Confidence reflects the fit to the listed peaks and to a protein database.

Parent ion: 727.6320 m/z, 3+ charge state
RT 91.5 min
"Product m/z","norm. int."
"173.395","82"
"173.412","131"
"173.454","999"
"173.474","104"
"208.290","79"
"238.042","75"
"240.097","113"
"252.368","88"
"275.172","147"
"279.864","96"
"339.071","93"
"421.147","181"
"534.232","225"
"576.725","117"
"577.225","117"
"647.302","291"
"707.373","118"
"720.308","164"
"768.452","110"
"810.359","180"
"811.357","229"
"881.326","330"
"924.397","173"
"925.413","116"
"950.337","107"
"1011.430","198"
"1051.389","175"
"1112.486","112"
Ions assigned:
| m/z | ion |
|---|---|
| 275.172 | y2 +QK |
| 647.302 | y5 +EQD |
| 810.359 | y6 +Y |
| 924.397 | y7 +N |
| 1011.430 | y8 +S |
| 1112.486 | y9 +T |
| 421.147 | b4 |
| 534.232 | b5 +L |
| 720.308 | b6 +W |
| 881.326 | b7 +C[Carboxymethyl] |
| 950.337 | b8-H2O |
| 1051.389 | b9-H2O |
| 576.725 | b10-H2O 2+ |
| 577.225 | b10-NH3 2+ |
Hits:
#1 [Gln->pyro-Glu]-QDGHLWC[Carboxymethyl]STTSNYEQDQK: 99%
Mods: cyclisation to pyroglutamate on the N-terminus and carboxymethylation on C7; Formula: C91H129N25O36S; Monoisotopic mass: 2179.8753 Da; Explained intensity: 51%; Bonds covered: 10 of 17; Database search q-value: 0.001; Species: Mus musculus

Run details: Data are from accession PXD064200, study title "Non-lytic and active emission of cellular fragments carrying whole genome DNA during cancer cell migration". Source organism: Mus musculus. EV proteins from 200 ml conditioned medium; 20 µg in-gel stacking, DTT reduction, alkylation, trypsin; C18 nanoLC 3 h gradient; Orbitrap Fusion DDA, MS1 120k, HCD 15k, top speed. Digestion was done with trypsin. Note that the instrument was Orbitrap Fusion.